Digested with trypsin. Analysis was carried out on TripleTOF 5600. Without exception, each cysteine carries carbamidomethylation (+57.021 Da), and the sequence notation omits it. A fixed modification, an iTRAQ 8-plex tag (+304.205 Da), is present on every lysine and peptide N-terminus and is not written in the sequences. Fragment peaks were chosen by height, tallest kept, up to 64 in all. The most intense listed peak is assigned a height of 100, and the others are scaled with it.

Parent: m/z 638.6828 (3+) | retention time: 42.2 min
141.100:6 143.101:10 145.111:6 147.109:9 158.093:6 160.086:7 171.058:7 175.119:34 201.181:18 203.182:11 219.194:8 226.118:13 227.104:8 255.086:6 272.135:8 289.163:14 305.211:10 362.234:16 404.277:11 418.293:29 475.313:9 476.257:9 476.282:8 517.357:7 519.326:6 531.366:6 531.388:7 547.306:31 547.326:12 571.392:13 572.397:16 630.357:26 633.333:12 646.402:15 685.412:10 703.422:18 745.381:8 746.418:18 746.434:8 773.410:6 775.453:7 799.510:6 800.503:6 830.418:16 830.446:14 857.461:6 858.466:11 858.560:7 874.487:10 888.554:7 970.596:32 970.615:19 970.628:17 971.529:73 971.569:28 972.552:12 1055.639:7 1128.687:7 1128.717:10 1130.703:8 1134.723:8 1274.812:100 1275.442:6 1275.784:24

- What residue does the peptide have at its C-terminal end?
  The residue is arginine (R).

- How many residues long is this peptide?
  It has 15 residues.

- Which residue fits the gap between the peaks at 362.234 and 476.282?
  A residue mass of 114.043, that of asparagine (N), matches the observed gap of 114.048.

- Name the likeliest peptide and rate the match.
  GNAPEGLPQLMEVVR
Posterior probability: 99%

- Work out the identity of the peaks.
  158.09 [y1-NH3], 175.12 [y1], 305.21 [whole tag], 362.23 [b1], 476.28 [b2], 519.33 [a3], 547.31 [b3], 633.33 [y5], 746.42 [y6], 773.41 [b5], 830.42 [b6], 857.46 [y7-NH3], 874.49 [y7], 971.53 [y8]

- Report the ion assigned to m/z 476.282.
  Peak at m/z 476.282, assigned b2: the first 2 residues (GN), charge 1+.

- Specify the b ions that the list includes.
  b1, b2, b3, b5 and b6.